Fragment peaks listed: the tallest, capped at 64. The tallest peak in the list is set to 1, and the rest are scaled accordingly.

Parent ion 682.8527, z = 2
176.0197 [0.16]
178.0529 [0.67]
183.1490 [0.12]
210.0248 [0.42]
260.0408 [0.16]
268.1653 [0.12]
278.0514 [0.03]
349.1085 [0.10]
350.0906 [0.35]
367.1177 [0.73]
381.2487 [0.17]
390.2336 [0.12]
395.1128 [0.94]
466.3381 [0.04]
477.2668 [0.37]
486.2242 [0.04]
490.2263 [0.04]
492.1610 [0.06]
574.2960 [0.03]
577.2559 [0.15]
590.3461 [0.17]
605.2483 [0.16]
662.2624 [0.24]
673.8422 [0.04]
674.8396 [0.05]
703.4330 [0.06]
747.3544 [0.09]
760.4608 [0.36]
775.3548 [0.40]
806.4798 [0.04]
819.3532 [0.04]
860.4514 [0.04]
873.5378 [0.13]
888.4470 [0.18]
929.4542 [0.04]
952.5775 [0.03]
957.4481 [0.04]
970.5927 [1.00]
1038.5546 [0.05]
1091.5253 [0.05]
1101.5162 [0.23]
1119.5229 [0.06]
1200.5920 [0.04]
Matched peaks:
- 390.2336: y4
- 477.2668: y5 +S
- 590.3461: y6 +I
- 703.4330: y7 +L
- 760.4608: y8 +G
- 873.5378: y9 +L
- 970.5927: y10 +P
- 395.1128: b3 +C[Carbamidomethyl]N[Ammonia-loss]H
- 492.1610: b4 +P
- 605.2483: b5 +L
- 662.2624: b6 +G
- 775.3548: b7 +L
- 888.4470: b8 +I
- 1119.5229: b11 +SGS
- 952.5775: y10-H2O
- 1101.5162: b11-H2O
- 1200.5920: b12-H2O
- 367.1177: a3
- 577.2559: a5
- 747.3544: a7
- 1091.5253: a11
- 673.8422: precursor-H2O²⁺
- 268.1653: int(PLG)
- 381.2487: int(PLGL)
Call: C[Carbamidomethyl]N[Ammonia-loss]HPLGLISGSVK
Match confidence: likely

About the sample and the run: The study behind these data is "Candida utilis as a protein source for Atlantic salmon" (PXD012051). The sample under study is from Salmo salar. Conditions of this sample: material: blood plasma. The digesting enzyme was trypsin. For these measurements the instrument was Q Exactive.